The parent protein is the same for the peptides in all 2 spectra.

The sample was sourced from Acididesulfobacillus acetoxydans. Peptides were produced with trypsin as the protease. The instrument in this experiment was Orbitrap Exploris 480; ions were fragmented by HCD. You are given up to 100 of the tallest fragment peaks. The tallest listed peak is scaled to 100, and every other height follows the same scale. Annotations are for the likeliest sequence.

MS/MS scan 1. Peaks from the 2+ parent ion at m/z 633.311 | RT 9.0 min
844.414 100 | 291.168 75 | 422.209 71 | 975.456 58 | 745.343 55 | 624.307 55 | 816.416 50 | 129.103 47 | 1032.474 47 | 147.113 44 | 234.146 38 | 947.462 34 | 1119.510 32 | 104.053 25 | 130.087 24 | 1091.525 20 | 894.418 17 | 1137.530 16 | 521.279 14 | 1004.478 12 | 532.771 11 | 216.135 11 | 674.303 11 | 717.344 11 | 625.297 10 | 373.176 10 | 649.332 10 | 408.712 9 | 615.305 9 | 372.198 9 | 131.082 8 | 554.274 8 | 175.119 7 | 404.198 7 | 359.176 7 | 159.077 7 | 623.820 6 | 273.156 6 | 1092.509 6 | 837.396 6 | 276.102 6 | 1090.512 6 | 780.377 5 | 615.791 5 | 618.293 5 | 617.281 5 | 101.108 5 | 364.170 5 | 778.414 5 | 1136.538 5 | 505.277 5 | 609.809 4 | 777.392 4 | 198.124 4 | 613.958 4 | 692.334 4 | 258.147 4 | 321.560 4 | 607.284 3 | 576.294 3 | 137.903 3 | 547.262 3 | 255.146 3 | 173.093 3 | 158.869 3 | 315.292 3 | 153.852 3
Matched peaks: y1 147.113, y2 234.146, y3 291.168, y4 422.209, y5 521.279, y7 649.332, y8 780.377, y9 837.396, y10 894.418, y12^2 554.274, b2 159.077, b4 372.198, b7 617.281, b8 674.303, b9 745.343, b9^2 373.176, b10 844.414, b11 975.456, b12 1032.474, b13 1119.510, y1-18 129.103, y1-17 130.087, y2-18 216.135, y3-18 273.156, y4-18 404.198, y12-17 1090.512, b9-18^2 364.170, a2 131.082, a9 717.344, a10 816.416, a11 947.462, a12 1004.478, parent-18^2 624.307, MGS internal 276.102, MGAV internal 359.176, imm. K 101.108, imm. M 104.053
Proposed peptide: SAGRGGMGAVMGSK
Conf.: secure, 99%

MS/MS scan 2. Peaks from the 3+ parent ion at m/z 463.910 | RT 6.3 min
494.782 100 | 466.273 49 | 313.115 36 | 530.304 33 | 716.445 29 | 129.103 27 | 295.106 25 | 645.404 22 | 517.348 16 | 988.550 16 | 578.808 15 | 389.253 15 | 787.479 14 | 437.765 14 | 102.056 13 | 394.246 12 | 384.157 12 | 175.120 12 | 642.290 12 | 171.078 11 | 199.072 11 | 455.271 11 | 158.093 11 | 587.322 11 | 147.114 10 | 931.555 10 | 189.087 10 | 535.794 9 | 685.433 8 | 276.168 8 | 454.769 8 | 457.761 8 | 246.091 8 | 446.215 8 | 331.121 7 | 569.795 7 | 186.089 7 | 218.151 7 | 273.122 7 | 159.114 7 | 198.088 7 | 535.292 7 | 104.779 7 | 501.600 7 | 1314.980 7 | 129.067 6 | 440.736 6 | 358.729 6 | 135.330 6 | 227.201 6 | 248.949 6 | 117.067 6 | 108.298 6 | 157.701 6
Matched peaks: y1 175.120, y2 276.168, y3 389.253, y4 517.348, y5 645.404, y6 716.445, y6^2 358.729, y7 787.479, y7^2 394.246, y8^2 437.765, y9^2 466.273, y10 988.550, y10^2 494.782, y11^2 530.304, y12^2 587.322, b3 331.121, y1-17 158.093, y9-17^2 457.761, y12-17^2 578.808, b2-18 199.072, b3-18 313.115, b4-18 384.157, a1 102.056, a2 189.087, AG internal 129.067, NA internal 186.089, SNA internal 273.122
Proposed peptide: ESNAGGSAAQKLTR
Conf.: secure, 99%

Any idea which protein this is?
Aldehyde ferredoxin oxidoreductase (DEACI_1412, A0A8S0WN67).

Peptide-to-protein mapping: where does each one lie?
ESNAGGSAAQKLTR (84-97), SAGRGGMGAVMGSK (181-194).

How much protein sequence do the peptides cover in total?
Coverage by residue: 28 of 573 (5%).